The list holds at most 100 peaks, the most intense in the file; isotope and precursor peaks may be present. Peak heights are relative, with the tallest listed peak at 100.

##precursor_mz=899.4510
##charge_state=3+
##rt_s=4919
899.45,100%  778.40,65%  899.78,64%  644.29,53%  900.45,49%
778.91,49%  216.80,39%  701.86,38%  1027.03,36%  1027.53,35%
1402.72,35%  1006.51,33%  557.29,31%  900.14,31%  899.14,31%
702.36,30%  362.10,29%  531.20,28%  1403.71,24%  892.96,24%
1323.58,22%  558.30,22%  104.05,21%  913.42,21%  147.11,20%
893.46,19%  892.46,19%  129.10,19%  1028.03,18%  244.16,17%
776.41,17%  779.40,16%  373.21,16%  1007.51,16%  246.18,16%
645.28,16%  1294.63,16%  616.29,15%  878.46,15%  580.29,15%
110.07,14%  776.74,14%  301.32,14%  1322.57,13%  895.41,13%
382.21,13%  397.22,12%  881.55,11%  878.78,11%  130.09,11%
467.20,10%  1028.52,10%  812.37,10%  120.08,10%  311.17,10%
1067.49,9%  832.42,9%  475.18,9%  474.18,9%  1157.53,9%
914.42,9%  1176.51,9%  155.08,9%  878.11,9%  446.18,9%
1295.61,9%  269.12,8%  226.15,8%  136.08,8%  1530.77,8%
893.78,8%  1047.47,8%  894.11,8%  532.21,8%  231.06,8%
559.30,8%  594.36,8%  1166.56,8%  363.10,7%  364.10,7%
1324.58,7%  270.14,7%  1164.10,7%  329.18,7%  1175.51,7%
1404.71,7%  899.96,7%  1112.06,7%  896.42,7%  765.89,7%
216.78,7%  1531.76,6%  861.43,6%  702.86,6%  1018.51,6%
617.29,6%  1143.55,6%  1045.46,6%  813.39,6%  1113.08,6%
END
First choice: [+42.0106]-M[+15.9949]FHGIPATPGVGAPGNKPELYEEVK
Confidence: 98%
Other candidates: none found
Modifications: acetylation on the N-terminus and oxidation on M1; Chemical formula: C122H186N30O37S; Error: -0.2 ppm; Cleavages seen: 11 of 24; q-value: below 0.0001; Organism: Mus musculus; Neutral mass: 2695.331 Da
Labelled peaks: y1 = 147.11, y2 = 246.18, y8 = 1006.51, y12 = 1402.72, y12²⁺ = 701.86, y14 = 1530.77, y14²⁺ = 765.89, y17²⁺ = 892.46, y20²⁺ = 1027.03, b3 = 474.18, b4 = 531.20, b5 = 644.29, b7 = 812.37, b8 = 913.42, b10 = 1067.49, b11 = 1166.56, b13 = 1294.63, y1-H2O = 129.10, y1-NH3 = 130.09, y20-NH3²⁺ = 1018.51, b4-CH4SO = 467.20, b5-CH4SO = 580.29, b8-H2O = 895.41, a3 = 446.18, a5 = 616.29, parent-CH4SO³⁺ = 878.11, parent-NH3³⁺ = 893.78, parent³⁺ = 899.45, int. PG = 155.08, int. KP = 226.15, int. PGN = 269.12, int. PAT = 270.14, int. PGVG = 311.17, int. PGVGA = 382.21, int. PGNK = 397.22, imm M = 104.05, imm H = 110.07, imm F = 120.08, imm Y = 136.08, b4+i = 532.21, a5+i = 617.29, y12²⁺+i = 702.36, y12²⁺+2i = 702.86, y17²⁺+i = 892.96, y17²⁺+2i = 893.46, parent-NH3³⁺+i = 894.11, b8-H2O+i = 896.42, b8+i = 914.42, y8+i = 1007.51, y20²⁺+i = 1027.53, y20²⁺+2i = 1028.03, y12+i = 1403.71, y12+2i = 1404.71, y14+i = 1531.76
Looks chimeric with: DDMIFEDCGNVPSEPK (2+, m/z 898.38): b2 = 231.06, y2 = 244.16, b3 = 362.10, y3 = 373.21, b4 = 475.18, y5 = 557.29, y10 = 1045.46

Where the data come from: This sample is of Mus musculus origin. Conditions of this sample: strain: C57BL/10J; extract: SDS lysate, MED FASP LysC and trypsin digest. The protease here was trypsin. Data were collected with HCD fragmentation on Q Exactive HF.